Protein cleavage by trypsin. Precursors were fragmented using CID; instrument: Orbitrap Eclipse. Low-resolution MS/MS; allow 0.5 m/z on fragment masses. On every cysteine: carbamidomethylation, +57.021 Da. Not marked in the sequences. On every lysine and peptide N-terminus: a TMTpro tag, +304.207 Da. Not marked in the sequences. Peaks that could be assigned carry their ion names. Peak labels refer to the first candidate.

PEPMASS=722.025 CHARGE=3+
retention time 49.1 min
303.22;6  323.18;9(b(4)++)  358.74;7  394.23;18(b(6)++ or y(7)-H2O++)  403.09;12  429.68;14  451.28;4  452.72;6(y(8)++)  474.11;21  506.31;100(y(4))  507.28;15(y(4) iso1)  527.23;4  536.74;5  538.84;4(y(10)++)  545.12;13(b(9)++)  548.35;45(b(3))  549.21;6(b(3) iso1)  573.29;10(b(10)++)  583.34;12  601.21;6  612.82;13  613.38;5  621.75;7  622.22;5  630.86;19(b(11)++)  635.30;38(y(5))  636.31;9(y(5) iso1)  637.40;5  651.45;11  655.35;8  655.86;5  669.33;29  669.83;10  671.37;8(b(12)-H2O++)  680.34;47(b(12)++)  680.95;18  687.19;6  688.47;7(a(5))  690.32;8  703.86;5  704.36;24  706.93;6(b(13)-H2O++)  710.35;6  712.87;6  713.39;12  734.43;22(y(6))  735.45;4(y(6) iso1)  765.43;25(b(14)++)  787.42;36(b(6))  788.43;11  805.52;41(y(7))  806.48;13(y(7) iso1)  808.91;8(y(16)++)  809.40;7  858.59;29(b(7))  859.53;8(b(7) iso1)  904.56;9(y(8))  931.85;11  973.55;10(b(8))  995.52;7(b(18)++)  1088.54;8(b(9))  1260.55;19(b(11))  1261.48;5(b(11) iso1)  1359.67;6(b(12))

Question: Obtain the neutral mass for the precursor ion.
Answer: Neutral mass: 2163.053 Da; formula: (m/z − 1.00728) × 3.

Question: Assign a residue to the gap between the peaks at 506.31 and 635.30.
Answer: The distance between the peaks is 128.99, which fits the residue mass of glutamate (E), 129.04.

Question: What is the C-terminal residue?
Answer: It is arginine (R).

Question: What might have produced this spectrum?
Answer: GADPAAADDGDVAVEPPHR 99%